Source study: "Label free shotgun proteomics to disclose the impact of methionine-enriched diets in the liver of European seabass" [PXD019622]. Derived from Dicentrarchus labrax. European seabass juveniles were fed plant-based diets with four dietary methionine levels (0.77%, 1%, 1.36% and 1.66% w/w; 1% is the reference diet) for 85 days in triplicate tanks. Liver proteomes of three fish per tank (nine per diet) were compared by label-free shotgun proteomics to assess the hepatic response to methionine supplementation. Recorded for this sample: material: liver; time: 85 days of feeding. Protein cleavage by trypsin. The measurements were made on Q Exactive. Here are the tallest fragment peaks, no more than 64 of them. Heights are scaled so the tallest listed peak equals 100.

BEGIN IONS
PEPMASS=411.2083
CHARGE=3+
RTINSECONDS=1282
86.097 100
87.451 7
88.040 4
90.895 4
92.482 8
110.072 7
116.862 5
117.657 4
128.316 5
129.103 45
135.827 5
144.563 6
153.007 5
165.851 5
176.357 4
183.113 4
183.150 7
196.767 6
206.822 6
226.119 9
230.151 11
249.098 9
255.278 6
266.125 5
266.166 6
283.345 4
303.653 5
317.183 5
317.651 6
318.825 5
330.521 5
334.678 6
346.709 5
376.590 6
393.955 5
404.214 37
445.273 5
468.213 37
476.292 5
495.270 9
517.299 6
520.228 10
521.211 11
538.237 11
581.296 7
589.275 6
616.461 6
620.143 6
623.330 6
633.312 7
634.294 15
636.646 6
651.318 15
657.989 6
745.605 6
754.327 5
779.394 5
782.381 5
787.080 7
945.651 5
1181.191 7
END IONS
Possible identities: {"QHSANLISSM(+15.99)K": "90%"}
Mods: oxidation on M10; Formula: C50H86N16O18S; Monoisotopic mass: 1230.6027 Da; Error: +0.3 ppm; Matched intensity: 60%; Bonds covered: 4 of 10; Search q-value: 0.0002; Observed mass: 1230.603 Da; Order not fixed by the main ion series: Q1-H2, S3-N5, S8-K11
Fragment annotation: {"y4": 468.213, "y5": 581.296, "b2": 266.125, "b5": 538.237, "b6": 651.318, "y1-18": 129.103, "y2-64": 230.151, "y3-64": 317.183, "y4-64": 404.214, "y5-64": 517.299, "b2-17": 249.098, "b5-18": 520.228, "b5-17": 521.211, "b6-18": 633.312, "b6-17": 634.294, "b6-17^2": 317.651, "a6": 623.330, "imm L/I": 86.097, "imm H": 110.072}